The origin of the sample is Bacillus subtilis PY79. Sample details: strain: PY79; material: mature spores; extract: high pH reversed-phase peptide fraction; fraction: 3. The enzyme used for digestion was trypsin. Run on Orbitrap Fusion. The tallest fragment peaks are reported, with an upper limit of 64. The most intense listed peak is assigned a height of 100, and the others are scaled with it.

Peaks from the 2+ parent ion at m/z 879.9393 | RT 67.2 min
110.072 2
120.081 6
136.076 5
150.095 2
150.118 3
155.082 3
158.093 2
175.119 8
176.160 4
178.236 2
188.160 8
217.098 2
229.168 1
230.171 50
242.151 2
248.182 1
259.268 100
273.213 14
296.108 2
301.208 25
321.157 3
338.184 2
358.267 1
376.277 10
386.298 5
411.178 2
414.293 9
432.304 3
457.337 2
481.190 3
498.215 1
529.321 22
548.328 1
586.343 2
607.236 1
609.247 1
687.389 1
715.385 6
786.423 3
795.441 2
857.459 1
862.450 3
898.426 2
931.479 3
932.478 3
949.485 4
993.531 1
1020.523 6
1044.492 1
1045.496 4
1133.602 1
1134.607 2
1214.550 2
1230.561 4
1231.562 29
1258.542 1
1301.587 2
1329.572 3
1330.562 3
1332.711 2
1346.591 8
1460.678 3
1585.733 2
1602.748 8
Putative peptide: [+229.1629]-AIN[+0.9840]GEFSAIQC[+57.0215]YR
Est. probability: 99%
Intensity explained: 46% | Bonds covered: 12 of 12 | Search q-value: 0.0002 | Protein match: Uncharacterized protein YhjR (yhjR, O07572) | Position in protein: 25-37 | Order not fixed by the main ion series: none
Assigned peaks:
110.072 2 unassigned
120.081 6 F immonium
136.076 5 Y immonium
150.095 2 unassigned
150.118 3 unassigned
155.082 3 unassigned
158.093 2 y1-NH3
175.119 8 y1
176.160 4 unassigned
178.236 2 unassigned
188.160 8 unassigned
217.098 2 unassigned
229.168 1 unassigned
230.171 50 intact tag
242.151 2 unassigned
248.182 1 unassigned
259.268 100 unassigned
273.213 14 a1
296.108 2 unassigned
301.208 25 b1
321.157 3 y2-NH3
338.184 2 y2
358.267 1 unassigned
376.277 10 unassigned
386.298 5 a2
411.178 2 unassigned
414.293 9 b2
432.304 3 unassigned
457.337 2 unassigned
481.190 3 y3-NH3
498.215 1 y3
529.321 22 b3
548.328 1 unassigned
586.343 2 b4
607.236 1 unassigned
609.247 1 y4-NH3
687.389 1 a5
715.385 6 b5
786.423 3 unassigned
795.441 2 unassigned
857.459 1 unassigned
862.450 3 b6
898.426 2 unassigned
931.479 3 b7-H2O
932.478 3 b7-H2O isotope
949.485 4 b7
993.531 1 unassigned
1020.523 6 b8
1044.492 1 y8
1045.496 4 unassigned
1133.602 1 b9
1134.607 2 b9 isotope
1214.550 2 unassigned
1230.561 4 y10
1231.562 29 unassigned
1258.542 1 unassigned
1301.587 2 unassigned
1329.572 3 unassigned
1330.562 3 unassigned
1332.711 2 unassigned
1346.591 8 unassigned
1460.678 3 unassigned
1585.733 2 unassigned
1602.748 8 unassigned